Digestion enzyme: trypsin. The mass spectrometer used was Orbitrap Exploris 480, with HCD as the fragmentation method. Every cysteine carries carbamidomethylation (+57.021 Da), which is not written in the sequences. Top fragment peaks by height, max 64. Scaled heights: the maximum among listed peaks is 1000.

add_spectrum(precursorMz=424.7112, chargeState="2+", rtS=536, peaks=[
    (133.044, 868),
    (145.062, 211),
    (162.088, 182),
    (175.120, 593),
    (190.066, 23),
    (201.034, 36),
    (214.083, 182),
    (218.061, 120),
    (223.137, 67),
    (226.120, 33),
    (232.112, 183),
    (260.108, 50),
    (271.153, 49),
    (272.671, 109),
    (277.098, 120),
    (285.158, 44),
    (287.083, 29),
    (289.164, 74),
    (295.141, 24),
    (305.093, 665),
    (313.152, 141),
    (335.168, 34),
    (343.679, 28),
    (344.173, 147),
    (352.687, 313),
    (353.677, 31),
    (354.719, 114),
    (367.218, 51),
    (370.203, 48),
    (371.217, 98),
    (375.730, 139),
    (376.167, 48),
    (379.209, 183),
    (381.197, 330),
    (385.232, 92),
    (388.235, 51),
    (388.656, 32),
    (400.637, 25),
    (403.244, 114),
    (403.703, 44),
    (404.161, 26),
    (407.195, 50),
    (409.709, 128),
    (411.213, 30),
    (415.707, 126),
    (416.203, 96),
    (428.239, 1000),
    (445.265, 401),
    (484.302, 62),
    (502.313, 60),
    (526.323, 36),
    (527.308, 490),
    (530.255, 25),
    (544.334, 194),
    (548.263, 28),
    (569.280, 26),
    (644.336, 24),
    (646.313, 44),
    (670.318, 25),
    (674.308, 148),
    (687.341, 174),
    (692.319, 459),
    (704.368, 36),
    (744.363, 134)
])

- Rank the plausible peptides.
  SGCVGGRR, probability 0.98

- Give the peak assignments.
  - C(cam) immonium, 133.044
- b2, 145.062
- y1, 175.120
- internal GC-CO, 190.066
- internal GC, 218.061
- y4²⁺, 223.137
- internal CV-CO, 232.112
- internal CV, 260.108
- internal GGR, 271.153
- y5²⁺, 272.671
- a3, 277.098
- b3-H2O, 287.083
- b3, 305.093
- y6-NH3²⁺, 344.173
- y6²⁺, 352.687
- y3-NH3, 371.217
- a4, 376.167
- y7²⁺, 381.197
- b4, 404.161
- precursor-H2O²⁺, 415.707
- precursor-NH3²⁺, 416.203
- y4-NH3, 428.239
- y4, 445.265
- y5-NH3, 527.308
- y5, 544.334
- a7, 646.313
- b7, 674.308
- y6-NH3, 687.341
- y6, 704.368
- y7-NH3, 744.363

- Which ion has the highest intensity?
  Ion: y4-NH3. m/z: 428.239. Corresponds to the last 4 residues (GGRR), charge 1+ after loss of ammonia.

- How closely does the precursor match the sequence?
  The deviation from the calculated m/z of 424.7114 is -0.5 ppm.